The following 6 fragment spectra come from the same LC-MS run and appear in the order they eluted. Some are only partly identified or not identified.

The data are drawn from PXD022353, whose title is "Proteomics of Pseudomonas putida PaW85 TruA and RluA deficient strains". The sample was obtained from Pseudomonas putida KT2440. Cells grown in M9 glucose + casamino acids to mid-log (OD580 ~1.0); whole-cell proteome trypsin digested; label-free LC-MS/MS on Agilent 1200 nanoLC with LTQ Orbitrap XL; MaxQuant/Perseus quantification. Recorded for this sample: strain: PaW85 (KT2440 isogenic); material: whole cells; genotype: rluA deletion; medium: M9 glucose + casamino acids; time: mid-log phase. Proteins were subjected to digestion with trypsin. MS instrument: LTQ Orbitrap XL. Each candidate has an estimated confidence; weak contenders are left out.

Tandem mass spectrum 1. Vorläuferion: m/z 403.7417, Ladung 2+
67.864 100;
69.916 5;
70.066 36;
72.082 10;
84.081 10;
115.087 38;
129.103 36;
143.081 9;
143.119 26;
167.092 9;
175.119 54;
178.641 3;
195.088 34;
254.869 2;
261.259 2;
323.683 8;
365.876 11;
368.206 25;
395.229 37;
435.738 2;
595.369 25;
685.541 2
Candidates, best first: unassigned

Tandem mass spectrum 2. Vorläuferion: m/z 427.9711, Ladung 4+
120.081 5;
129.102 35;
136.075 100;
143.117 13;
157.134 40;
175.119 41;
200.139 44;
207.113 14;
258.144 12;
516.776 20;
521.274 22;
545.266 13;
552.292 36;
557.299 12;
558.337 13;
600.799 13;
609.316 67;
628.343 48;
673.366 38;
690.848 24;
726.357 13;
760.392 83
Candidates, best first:
1. SGLAYNASLREDKER, probable
Peak annotations: 136.08 (Y immonium) | 175.12 (y1) | 258.14 (b3) | 516.78 (y8^2) | 552.29 (y9^2) | 600.80 (y10-NH3^2) | 609.32 (y10^2) | 690.85 (y11^2) | 726.36 (y12^2)

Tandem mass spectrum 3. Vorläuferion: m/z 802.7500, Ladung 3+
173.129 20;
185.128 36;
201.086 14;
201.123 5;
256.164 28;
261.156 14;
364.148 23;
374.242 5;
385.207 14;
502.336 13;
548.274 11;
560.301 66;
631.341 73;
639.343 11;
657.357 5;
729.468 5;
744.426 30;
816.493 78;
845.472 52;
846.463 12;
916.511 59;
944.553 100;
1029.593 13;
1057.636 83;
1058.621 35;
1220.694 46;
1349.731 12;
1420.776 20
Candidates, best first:
1. TVQQTVGSATTSSELATLAGELNK, probable
Peak annotations: 173.13 (a2) | 201.12 (b2) | 261.16 (y2) | 374.24 (y3) | 560.30 (y5) | 631.34 (y6) | 639.34 (b6-H2O) | 657.36 (b6) | 744.43 (y7) | 845.47 (y8) | 916.51 (y9) | 1029.59 (y10)
Likely interfering peptide: AIAEYLQSNITLLR, charge 2, m/z 802.95; its peaks: 185.13 (b2) | 256.16 (b3) | 385.21 (b4) | 502.34 (y4) | 548.27 (b5) | 816.49 (y7) | 944.55 (y8) | 1057.64 (y9) | 1220.69 (y10) | 1420.78 (y12)

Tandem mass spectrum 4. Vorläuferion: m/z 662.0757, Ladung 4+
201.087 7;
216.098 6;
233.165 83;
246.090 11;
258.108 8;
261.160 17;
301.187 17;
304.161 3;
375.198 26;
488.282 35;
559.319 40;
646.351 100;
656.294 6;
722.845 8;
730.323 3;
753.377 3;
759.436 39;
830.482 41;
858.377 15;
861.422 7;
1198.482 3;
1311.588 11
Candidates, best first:
1. MNAFNYRDGELFAEGVALSAIAER isolated at M+1, probable
Peak annotations: 201.09 (internal-AE) | 233.17 (internal-LF-CO) | 246.09 (b2) | 258.11 (internal-AEG) | 261.16 (internal-LF) | 304.16 (y2) | 375.20 (y3) | 488.28 (y4) | 559.32 (y5) | 646.35 (y6) | 656.29 (b11^2) | 759.44 (y7) | 858.38 (b15^2) | 1198.48 (b10) | 1311.59 (b11)

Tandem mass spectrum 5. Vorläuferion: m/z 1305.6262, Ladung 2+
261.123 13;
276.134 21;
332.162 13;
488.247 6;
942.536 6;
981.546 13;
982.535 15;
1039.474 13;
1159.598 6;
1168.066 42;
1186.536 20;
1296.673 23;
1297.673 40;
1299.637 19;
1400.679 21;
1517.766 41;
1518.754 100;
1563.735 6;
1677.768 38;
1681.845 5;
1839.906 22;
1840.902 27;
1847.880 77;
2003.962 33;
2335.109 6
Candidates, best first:
1. FQPYAGVGINYTLFFDEDLSSAR, probable
Peak annotations: 261.12 (internal-PY) | 276.13 (b2) | 332.16 (internal-PYA) | 488.25 (internal-PYAGV) | 1039.47 (y9) | 1168.07 (y21^2) | 1186.54 (y10) | 1299.64 (y11) | 1400.68 (y12) | 1563.74 (y13) | 1677.77 (y14) | 1847.88 (y16) | 2003.96 (y18) | 2335.11 (y21)

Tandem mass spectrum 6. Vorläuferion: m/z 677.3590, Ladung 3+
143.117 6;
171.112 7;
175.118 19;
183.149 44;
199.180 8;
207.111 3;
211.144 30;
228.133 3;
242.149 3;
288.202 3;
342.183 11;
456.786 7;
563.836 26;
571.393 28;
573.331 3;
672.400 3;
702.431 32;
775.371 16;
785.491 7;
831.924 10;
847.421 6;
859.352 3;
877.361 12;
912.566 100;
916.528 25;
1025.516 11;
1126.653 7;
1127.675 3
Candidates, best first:
1. TADLM[+15.9949]EAEIQPLMGLLIR, probable
Peak annotations: 143.12 (internal-GL-CO) | 171.11 (internal-GL) | 175.12 (y1) | 183.15 (internal-PL-CO) | 211.14 (internal-PL) | 242.15 (internal-IQ) | 288.20 (y2) | 342.18 (internal-PLM) | 456.79 (y8^2) | 571.39 (y5) | 702.43 (y6) | 859.35 (b8-H2O) | 877.36 (b8) | 912.57 (y8)